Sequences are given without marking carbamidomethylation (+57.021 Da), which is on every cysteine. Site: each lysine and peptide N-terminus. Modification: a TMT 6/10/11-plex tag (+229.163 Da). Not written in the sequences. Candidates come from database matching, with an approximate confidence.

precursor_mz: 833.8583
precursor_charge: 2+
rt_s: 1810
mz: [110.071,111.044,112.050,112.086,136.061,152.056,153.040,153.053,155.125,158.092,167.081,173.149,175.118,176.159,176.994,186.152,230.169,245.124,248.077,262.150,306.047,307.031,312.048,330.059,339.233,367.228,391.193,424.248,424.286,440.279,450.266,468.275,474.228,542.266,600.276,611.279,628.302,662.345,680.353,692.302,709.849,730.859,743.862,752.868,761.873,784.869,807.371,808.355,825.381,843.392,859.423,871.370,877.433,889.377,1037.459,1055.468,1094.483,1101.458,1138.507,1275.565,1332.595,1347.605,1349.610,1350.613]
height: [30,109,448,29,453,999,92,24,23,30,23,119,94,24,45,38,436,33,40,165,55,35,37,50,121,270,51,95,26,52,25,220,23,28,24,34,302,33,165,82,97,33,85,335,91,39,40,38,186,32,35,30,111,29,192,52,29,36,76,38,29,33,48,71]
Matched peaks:
ion	m/z
y1 +R	175.12
y2 +S	262.15
y3 +E	391.19
y6 +PGM[Oxidation]	692.30
b1 +H	367.23
b2 +T	468.28
b4 +PD	680.35
y1-17	158.09
y2-17	245.12
y4-64	474.23
y6-64	628.30
y8-98	889.38
y10-98	1101.46
b2-18	450.27
b4-18	662.35
b6-98	877.43
a1	339.23
a2	440.28
precursor-98(2+)	784.87
imm(H)	110.07
imm(R-17)	112.09
tag ion	230.17
First choice: HTPDQS[Phospho]PGM[Oxidation]ESR
Posterior probability: 99%
Chemical formula: C61[13C]4H105N19[15N]O27PS; Theoretical neutral mass: 1665.7021 Da; Precursor mass error: -0.0 ppm; Intensity explained: 35%; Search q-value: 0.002; From protein: G protein-regulated inducer of neurite outgrowth 1 (GPRIN1, Q7Z2K8); Protein positions: 59-70; Observed mass: 1665.702 Da; Residues whose order the peaks leave open: P3-D4, Q5-S6, P7-M9

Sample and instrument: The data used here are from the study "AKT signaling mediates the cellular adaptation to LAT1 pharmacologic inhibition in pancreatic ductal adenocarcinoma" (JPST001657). The sample originates from Homo sapiens. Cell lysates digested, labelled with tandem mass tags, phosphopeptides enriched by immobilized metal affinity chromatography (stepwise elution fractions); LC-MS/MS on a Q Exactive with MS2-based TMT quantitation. The protease used was trypsin. Spectra from Q Exactive.